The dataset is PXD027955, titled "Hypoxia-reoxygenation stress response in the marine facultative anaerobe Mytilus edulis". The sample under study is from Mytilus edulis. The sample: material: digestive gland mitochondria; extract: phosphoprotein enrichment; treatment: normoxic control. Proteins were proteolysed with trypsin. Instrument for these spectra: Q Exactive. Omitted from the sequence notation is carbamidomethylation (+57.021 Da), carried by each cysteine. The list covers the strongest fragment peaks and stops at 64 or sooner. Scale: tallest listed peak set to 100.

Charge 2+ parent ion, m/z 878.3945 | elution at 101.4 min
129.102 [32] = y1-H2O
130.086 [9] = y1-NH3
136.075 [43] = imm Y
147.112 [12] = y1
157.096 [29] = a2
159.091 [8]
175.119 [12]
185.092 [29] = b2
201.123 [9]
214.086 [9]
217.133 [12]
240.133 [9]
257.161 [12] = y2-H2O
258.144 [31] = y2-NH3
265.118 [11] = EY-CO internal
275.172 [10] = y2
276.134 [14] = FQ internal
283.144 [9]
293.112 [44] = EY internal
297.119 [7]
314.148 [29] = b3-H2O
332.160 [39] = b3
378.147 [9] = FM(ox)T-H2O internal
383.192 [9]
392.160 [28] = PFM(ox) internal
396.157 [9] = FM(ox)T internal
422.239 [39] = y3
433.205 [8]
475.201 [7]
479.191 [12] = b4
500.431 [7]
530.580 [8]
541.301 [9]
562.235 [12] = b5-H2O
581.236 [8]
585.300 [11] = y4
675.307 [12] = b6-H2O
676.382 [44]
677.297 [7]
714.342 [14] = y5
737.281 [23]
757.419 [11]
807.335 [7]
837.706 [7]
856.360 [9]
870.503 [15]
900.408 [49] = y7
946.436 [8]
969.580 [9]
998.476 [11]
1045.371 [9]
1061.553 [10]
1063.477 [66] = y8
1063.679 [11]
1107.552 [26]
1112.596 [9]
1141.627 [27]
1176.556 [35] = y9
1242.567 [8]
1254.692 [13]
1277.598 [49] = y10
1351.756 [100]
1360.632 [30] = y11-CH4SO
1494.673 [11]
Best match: SPFM(ox)TLYGEEYFQK
Confidence in the match: good, 90%
Elemental formula: C82H114N16O25S
Monoisotopic mass: 1754.7862 Da
Explained intensity: 59%
Bonds covered: 11 of 13
Source protein: BPHL (MEDL_25246, A0A8S3RQD6)
Protein positions: 217-230
Protein's organism: Mytilus edulis
Measured neutral mass: 1754.774 Da
Order not fixed by the main ion series: S1-P2, G8-E9